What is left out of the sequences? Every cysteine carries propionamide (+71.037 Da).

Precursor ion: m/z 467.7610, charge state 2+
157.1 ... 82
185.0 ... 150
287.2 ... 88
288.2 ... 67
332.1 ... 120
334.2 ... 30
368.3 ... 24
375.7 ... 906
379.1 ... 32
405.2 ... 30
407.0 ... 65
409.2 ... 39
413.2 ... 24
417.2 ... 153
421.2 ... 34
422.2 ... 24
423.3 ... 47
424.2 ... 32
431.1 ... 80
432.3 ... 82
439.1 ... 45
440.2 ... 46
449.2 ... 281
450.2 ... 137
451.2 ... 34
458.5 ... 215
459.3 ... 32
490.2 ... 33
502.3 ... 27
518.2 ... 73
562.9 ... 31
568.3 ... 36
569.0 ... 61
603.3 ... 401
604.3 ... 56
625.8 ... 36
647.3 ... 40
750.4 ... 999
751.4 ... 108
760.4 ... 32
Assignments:
  157.1 a2 or y1-H2O
  185.0 b2
  288.2 y2
  332.1 b3
  375.7 y5++
  417.2 y3
  432.3 y6++
  458.5 prec-H2O++
  518.2 b4
  603.3 y4
  604.3 y4 iso1
  647.3 b5
  750.4 y5
  751.4 y5 iso1
  760.4 b6
Candidate sequences:
* ALFWELR (firm, 99%)
Mods: none
Formula: C46H67N11O10
Calculated mass: 933.5072 Da
Error: +0.2 ppm
Explained intensity: 72%
Bond coverage: 6 of 6
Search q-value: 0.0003
Observed mass: 933.507 Da

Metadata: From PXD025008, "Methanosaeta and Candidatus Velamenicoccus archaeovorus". Sample conditions: run type: fraction series; organism: Methanosaeta and Candidatus Velamenicoccus archaeovorus (enrichment culture); material: cells; medium: methanogenic medium with limonene as carbon source; extract: 10 000 S pellet (10kS cells); fraction: gel slice 10. Digestion protease: trypsin. The fragmentation method was CID, and the measurements were made on LTQ Orbitrap Velos. Low-resolution MS/MS; allow 0.5 m/z on fragment masses.